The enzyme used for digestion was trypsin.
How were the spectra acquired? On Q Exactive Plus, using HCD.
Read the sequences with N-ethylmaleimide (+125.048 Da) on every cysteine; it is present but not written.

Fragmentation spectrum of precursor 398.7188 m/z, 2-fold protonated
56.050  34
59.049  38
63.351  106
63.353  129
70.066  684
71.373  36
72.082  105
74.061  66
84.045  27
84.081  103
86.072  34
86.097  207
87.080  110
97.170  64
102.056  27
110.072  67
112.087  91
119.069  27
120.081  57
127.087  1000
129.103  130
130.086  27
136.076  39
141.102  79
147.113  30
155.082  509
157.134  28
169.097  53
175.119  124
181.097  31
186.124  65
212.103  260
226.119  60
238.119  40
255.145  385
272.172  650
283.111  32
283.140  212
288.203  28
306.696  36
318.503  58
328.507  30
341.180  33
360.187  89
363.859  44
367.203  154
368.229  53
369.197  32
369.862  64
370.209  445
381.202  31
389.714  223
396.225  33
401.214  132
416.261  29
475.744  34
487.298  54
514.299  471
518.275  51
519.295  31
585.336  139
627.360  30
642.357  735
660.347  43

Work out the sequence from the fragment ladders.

Neutral mass 795.423 Da (precursor m/z 398.7188, 2+).

Beginning at water plus a proton (19.018), read the y ions from the C-terminus:
y1 175.119: +156.101 = R
y2 272.172: +97.053 = P
y3 401.214: +129.042 = E
y4 514.299: +113.085 = L/I
y5 585.336: +71.037 = A
y6 642.357: +57.021 = G
Taking the last y ion from MH+ leaves 154.07 = a gap that may be G + P (this step gives no order)

Here is the b series, read from the N-terminus and starting from a proton (1.007):
b2 155.082: +154.075 = a gap that may be G + P (this step gives no order)
b3 212.103: +57.021 = G
b4 283.140: +71.037 = A
b5 396.225: +113.085 = L/I
From the end of the b ladder to the whole peptide (MH+, less water): 382.19 = a stretch of undetermined residues

From these steps alone: [154.075 Da]GALEPR. L stands for leucine or isoleucine, which have the same mass.

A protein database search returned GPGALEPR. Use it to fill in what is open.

154.075: GP, 154.074 by calculation
Total: 795.424 Da calculated, 795.423 Da from the precursor.

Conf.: confident, 99%
What each peak is: 175.12 y1+; 272.17 y2+; 401.21 y3+; 514.30 y4+; 585.34 y5+; 642.36 y6+; 370.21 y7++; 155.08 b2+; 212.10 b3+; 283.14 b4+; 396.23 b5+; 255.15 y2-NH3+; 127.09 a2+; 368.23 a5+; 389.71 parent-H2O++; 226.12 int PGA; 70.07 imm(P); 84.05 imm(E-H2O); 86.10 imm(L/I); 102.06 imm(E); 112.09 imm(R-NH3)